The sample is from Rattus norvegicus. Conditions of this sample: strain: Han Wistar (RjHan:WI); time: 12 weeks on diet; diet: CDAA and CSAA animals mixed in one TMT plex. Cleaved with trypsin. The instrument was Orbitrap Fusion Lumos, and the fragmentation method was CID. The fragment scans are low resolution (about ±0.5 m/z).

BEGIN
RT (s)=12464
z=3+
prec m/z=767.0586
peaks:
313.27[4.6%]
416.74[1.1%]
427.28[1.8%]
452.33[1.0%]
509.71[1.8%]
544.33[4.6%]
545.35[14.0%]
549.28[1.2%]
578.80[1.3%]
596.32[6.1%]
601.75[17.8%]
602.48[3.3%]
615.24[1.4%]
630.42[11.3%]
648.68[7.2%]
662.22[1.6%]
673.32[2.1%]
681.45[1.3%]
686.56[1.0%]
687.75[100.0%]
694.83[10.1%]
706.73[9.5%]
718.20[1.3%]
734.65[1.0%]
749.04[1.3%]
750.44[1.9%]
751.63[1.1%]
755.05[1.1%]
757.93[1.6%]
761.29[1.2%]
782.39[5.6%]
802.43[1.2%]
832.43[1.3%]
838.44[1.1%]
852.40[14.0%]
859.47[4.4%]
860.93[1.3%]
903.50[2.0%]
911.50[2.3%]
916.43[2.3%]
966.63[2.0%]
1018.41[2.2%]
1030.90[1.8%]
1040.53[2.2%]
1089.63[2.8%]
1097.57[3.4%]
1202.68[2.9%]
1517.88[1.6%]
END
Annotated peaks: 545.35 -> b_9^2; 596.32 -> y_3; 601.75 -> b_10^2; 630.42 -> b_11^2; 687.75 -> b_15^3; 694.83 -> b_12^2; 782.39 -> y_4; 832.43 -> b_6; 852.40 -> b_14^2; 903.50 -> b_7; 911.50 -> y_5; 1018.41 -> b_8; 1040.53 -> y_6; 1089.63 -> b_9; 1097.57 -> y_7; 1202.68 -> b_10
ID: [TMT6plex]-MATEVAADALGEEWK[TMT6plex]GY (0.90)
Modifications: a TMT 6/10/11-plex tag on the N-terminus and a TMT 6/10/11-plex tag on K15
Calculated monoisotopic mass: 2298.1608 Da
Error: -3.0 ppm
Share of listed intensity explained: 74%
Cleavage: one end was not made by the enzyme
Residues the ladder does not order: M1-A6, G16-Y17